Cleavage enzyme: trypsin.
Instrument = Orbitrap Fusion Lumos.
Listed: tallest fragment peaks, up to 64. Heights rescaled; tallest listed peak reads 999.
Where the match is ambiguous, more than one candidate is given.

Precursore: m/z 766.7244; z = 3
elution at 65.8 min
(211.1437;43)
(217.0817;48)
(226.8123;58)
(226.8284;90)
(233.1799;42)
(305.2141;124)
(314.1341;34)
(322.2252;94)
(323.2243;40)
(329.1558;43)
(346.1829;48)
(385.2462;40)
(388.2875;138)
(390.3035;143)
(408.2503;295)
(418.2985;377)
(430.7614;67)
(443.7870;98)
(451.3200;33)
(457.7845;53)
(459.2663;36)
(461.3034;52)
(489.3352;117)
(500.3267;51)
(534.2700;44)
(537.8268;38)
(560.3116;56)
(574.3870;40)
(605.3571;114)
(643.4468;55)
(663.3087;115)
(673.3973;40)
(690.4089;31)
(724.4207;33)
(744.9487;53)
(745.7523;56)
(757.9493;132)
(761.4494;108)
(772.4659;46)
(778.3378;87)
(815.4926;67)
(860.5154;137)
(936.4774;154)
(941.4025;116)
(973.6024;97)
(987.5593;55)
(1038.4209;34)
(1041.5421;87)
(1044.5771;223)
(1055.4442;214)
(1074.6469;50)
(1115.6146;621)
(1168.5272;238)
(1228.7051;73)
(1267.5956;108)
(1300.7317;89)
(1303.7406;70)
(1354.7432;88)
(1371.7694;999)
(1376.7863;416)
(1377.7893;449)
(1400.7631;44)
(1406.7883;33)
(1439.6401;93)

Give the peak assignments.
y9 (1168.53), y8 (1055.44), y13^2 (936.48), whole tag (305.21), y7 (941.40), y5 (663.31), y10 (1267.60), y12 (1439.64), y15^2 (1041.54), y6 (778.34), b2 (217.08), y4 (534.27), b3 (314.13), y8-NH3 (1038.42)

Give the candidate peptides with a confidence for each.
- SEPIK[+304.2071]GDVLNYDEVMER: 99%

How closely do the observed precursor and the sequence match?
The expected m/z is 766.7251, making the error -0.9 ppm.

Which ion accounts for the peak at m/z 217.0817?
The identity of the m/z 217.0817 peak is b2: the first 2 residues (SE), charge 1+.

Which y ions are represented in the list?
y4, y5, y6, y7, y8, y9, y10, y12, y13 and y15.

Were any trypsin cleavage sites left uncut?
It contains 1, located after K5.